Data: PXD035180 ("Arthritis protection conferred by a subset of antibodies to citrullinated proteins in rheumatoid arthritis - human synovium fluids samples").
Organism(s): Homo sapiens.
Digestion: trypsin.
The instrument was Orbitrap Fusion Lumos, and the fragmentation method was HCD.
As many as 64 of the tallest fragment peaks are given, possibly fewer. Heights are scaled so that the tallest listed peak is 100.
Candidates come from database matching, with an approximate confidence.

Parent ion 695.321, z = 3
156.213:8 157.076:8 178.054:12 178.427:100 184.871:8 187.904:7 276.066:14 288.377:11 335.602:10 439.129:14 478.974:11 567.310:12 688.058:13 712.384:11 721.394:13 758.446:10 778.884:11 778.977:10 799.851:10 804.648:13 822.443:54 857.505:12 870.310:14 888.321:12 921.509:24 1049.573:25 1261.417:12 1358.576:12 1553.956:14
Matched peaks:
721.39  y7
822.44  y8
921.51  y9
1049.57  y10
276.07  b2
439.13  b3
888.32  b7
758.45  y8-CH4SO
870.31  b7-H2O
Putative IDs: {"C(cam)DYAYNTFQVTTGGM(ox)VLK": "high, 90%"}
Molecular formula: C91H138N22O30S2 | Calculated mass: 2082.9391 Da | Bonds covered: 7 of 17 | Observed mass: 2082.941 Da | Specificity: one end was not made by the enzyme | Residues the ladder does not order: C1-D2, A4-T7, T12-K18